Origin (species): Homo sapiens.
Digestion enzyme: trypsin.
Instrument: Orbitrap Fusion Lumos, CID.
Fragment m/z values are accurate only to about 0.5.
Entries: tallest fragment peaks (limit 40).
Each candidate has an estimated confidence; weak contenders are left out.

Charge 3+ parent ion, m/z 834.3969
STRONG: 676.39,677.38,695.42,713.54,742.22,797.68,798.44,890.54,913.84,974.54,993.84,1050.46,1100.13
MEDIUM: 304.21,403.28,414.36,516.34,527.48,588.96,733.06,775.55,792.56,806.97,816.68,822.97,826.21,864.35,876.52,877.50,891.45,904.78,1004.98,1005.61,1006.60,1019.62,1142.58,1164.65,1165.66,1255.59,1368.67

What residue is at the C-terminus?
Arginine, symbol R.

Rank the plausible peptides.
1. (+229.16)-LEQIYEC(+57.02)TDTEDVC(+57.02)IVER - 99%

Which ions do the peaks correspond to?
913.84 -> b13²⁺ | 676.39 -> y5 | 742.22 -> b10²⁺ | 1050.46 -> b15²⁺ | 695.42 -> b4-H2O | 797.68 -> b11-H2O²⁺ | 713.54 -> b4 | 677.38 -> y5 M+1 | 993.84 -> b14²⁺ | 890.54 -> y7 | 1005.61 -> b6 | 403.28 -> y3 | 876.52 -> b5 | 864.35 -> b12²⁺ | 1006.60 -> b6 M+1 | 891.45 -> y7 M+1 | 304.21 -> y2 | 733.06 -> b10-H2O²⁺ | 775.55 -> y6 | 516.34 -> y4 | 877.50 -> b5 M+1 | 1019.62 -> y8